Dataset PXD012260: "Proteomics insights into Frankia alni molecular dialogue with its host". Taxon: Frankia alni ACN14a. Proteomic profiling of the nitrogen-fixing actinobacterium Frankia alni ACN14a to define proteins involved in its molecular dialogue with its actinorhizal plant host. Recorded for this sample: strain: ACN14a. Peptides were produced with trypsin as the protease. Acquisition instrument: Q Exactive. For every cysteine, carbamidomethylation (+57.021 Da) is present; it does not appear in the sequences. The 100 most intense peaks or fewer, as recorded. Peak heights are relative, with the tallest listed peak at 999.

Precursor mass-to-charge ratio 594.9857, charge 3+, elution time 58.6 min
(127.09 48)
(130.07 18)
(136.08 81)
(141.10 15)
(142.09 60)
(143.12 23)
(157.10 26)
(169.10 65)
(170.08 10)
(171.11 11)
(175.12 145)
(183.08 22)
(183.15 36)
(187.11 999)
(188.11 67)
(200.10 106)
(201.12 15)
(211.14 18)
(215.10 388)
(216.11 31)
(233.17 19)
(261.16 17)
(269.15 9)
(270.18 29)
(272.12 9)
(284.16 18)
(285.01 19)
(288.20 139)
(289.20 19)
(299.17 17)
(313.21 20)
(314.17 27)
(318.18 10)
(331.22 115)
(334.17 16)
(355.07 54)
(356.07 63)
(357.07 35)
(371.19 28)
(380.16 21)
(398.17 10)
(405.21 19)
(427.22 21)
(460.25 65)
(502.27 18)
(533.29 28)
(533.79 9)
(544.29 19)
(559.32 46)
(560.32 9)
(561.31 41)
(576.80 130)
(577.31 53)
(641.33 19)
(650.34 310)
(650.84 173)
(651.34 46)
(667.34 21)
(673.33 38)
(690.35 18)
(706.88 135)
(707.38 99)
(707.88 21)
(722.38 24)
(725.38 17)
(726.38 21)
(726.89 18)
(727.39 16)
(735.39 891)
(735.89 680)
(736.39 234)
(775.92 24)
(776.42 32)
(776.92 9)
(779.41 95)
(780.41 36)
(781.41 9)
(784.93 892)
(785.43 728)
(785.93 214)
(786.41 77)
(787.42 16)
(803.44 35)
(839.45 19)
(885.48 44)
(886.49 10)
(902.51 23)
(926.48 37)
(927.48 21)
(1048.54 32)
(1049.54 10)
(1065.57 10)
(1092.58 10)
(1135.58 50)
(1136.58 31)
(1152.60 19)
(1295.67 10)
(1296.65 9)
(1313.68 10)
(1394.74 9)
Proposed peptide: DVVGLFSYVIETERR
Match confidence: very strong
Mods: none | Chemical formula: C80H127N21O25 | Precursor error: +2.3 ppm | Protein: Protein often found in Actinomycetes clustered with signal peptidase and/or RNaseHII (FRAAL5786, Q0RDP8) | Location: 23-37 | Species: Frankia alni | Precursor neutral mass: 1781.935 Da
Explained peaks: {"187.11": "a2", "784.93": "y13++", "735.39": "y12++", "785.43": "y13++ M+1", "735.89": "y12++ M+1", "215.10": "b2", "650.34": "y10++", "736.39": "y12++ M+2", "785.93": "y13++ M+2", "650.84": "y10++ M+1", "175.12": "y1", "706.88": "y11++", "576.80": "y9++", "331.22": "y2", "707.38": "y11++ M+1", "136.08": "immonium Y", "786.41": "y6-NH3", "188.11": "a2 M+1", "577.31": "y9++ M+1", "1135.58": "y9-NH3", "651.34": "y10++ M+2", "885.48": "y7-NH3", "561.31": "y4", "673.33": "y5-NH3", "803.44": "y6", "1048.54": "y8-NH3", "776.42": "y13-H2O++ M+1", "216.11": "b2 M+1", "1136.58": "y9-NH3 M+1", "270.18": "int. VGL", "371.19": "b4", "533.29": "y8++", "314.17": "b3", "157.10": "int. VG", "775.92": "y13-H2O++", "902.51": "y7", "143.12": "int. GL-CO", "726.38": "y12-H2O++", "707.88": "y11++ M+2", "380.16": "int. FSY-H2O", "313.21": "y2-H2O", "405.21": "int. GLFS", "544.29": "y4-NH3", "1152.60": "y9", "641.33": "y10-H2O++", "233.17": "int. LF-CO", "690.35": "y5", "726.89": "y12-H2O++ M+1", "261.16": "int. LF", "787.42": "y6-NH3 M+1", "727.39": "y12-H2O++ M+2", "171.11": "int. GL", "318.18": "int. GLF", "398.17": "int. FSY", "1049.54": "y8-NH3 M+1", "886.49": "y7-NH3 M+1", "1065.57": "y8", "533.79": "y8++ M+1", "1394.74": "y11-H2O"}
Likely also present: AQVPLSEMFGYVGDLR, charge 3, m/z 594.63; its peaks: b2 200.10, y2 288.20, b3 299.17, y4 460.25, y5 559.32, y6 722.38, b7 725.38, y7 779.41, y8 926.48